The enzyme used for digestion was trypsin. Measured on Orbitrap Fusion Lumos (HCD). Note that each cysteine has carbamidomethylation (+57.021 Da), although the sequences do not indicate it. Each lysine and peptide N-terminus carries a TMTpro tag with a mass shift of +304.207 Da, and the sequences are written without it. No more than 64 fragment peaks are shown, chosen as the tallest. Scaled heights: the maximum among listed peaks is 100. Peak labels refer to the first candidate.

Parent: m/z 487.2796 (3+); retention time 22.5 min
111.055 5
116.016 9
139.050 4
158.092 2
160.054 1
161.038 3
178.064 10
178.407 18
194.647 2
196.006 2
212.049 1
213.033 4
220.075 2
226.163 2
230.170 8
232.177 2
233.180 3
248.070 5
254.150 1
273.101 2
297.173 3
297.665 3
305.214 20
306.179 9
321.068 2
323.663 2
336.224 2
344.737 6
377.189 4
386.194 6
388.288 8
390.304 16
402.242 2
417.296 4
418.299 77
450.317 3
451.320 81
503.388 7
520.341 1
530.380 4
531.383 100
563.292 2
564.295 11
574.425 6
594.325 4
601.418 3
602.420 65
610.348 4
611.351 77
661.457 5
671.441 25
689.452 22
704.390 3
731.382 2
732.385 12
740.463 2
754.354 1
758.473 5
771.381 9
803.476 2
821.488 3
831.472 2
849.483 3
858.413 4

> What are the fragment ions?
451.320: y1 +K
226.163: y1^2
611.351: y2 +C
306.179: y2^2
771.381: y3 +C
386.194: y3^2
858.413: y4 +S
418.299: b1 +L
531.383: b2 +L
602.420: b3 +A
689.452: b4 +S
849.483: b5 +C
594.325: y2-17
297.665: y2-17^2
754.354: y3-17
671.441: b4-18
831.472: b5-18
390.304: a1
503.388: a2
574.425: a3
661.457: a4
821.488: a5
220.075: int. SC-28
248.070: int. SC
321.068: int. CC
305.214: tag ion

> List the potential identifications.
LLASCCK
Assignment confidence: 99%
Competing matches: none in contention